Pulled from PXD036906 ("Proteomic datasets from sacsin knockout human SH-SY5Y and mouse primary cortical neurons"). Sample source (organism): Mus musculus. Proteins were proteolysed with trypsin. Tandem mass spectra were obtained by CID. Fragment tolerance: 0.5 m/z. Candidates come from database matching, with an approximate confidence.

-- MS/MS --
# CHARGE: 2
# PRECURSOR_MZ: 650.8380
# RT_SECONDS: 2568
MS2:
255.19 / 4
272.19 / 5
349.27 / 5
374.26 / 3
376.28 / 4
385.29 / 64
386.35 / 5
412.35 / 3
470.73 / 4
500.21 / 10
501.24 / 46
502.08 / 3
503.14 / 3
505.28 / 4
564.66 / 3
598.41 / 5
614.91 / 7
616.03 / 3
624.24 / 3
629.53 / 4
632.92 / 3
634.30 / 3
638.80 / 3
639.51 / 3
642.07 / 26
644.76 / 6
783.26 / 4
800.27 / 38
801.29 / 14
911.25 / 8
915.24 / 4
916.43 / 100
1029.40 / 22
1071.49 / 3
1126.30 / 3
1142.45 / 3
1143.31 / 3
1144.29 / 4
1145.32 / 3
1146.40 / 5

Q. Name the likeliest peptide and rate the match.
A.
- [+229.1629]-GVDNGEDIPR, almost certain, 99%

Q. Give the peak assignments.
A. 255.19 y2-NH3; 272.19 y2; 385.29 y3; 500.21 y4; 501.24 b3; 502.08 b3 isotope; 598.41 b4-NH3; 642.07 precursor-H2O^2; 800.27 y7; 915.24 y8; 916.43 b7; 1029.40 b8

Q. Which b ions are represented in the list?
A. b3, b7 and b8.

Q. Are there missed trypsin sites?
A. No, none.